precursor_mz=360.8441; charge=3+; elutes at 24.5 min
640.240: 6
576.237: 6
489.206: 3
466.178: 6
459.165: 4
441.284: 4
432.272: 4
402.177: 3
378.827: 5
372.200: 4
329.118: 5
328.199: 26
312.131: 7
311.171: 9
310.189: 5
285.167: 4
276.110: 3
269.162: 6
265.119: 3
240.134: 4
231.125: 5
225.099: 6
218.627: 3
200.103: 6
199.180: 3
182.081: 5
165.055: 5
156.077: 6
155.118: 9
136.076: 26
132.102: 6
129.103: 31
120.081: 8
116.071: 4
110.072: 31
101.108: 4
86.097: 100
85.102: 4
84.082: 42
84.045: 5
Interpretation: KQALSSHM[+15.9949]Y
How sure: secure, 99%
Could also be: nothing close
Modified residues: oxidation on M8 | Elemental formula: C46H73N13O15S | Precursor error: +3.2 ppm | Explained intensity: 72% | Bonds covered: 5 of 8 | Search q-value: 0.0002 | Observed mass: 1079.510 Da | Order not shown by the fragments: K1-A3
Peak labels: imm(Q-NH3) at 84.045 | imm(K-NH3) at 84.082 | imm(L/I) at 86.097 | a1 at 101.108 | imm(H) at 110.072 | imm(Y) at 136.076 | y1 at 182.081 | internal-QA at 200.103 | internal-SH at 225.099 | b2-NH3 at 240.134 | y2-CH4SO at 265.119 | b3-H2O at 310.189 | b3-NH3 at 311.171 | internal-SSH at 312.131 | b3 at 328.199 | y2 at 329.118 | y3-CH4SO at 402.177 | b4 at 441.284 | internal-SSHM[+15.9949] at 459.165 | y3 at 466.178 | y5 at 640.240

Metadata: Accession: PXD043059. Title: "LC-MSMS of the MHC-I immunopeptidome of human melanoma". Species sampled: Homo sapiens. Sample conditions: extract: MHC class I immunoprecipitated peptides. The peptides were not produced by a protease digestion step. The spectra were recorded on orbitrap.